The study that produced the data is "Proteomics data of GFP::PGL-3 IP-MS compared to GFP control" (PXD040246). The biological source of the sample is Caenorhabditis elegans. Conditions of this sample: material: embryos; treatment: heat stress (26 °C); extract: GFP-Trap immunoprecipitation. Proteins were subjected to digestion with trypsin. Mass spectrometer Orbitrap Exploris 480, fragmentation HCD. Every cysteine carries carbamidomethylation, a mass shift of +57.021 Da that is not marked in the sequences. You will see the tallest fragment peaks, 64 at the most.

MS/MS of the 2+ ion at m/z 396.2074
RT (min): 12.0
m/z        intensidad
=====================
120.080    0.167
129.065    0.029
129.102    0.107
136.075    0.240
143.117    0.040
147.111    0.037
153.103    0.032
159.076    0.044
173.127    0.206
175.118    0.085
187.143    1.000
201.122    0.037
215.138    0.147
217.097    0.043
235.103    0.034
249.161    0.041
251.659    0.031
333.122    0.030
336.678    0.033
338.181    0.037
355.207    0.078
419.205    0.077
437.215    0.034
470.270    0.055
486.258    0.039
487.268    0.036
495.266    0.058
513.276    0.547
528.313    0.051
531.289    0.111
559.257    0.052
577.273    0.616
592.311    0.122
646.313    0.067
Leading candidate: TLGTPM[Oxidation]R
Assignment confidence: 0.90
Formula: C32H58N10O11S; Monoisotopic mass: 790.4007 Da; Error: -0.6 ppm; Backbone bonds with an ion: 3 of 6; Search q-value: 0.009; Source protein: AP-1 complex subunit gamma (apg-1, Q8WQB3); Location: 22-28; Protein's organism: Caenorhabditis elegans; Precursor neutral mass: 790.400 Da
Assignments:
175.12,y1
419.21,y3
577.27,y5
215.14,b2
355.21,y3-CH4SO
513.28,y5-CH4SO
336.68,y6-H2O^2
187.14,a2
159.08,int GT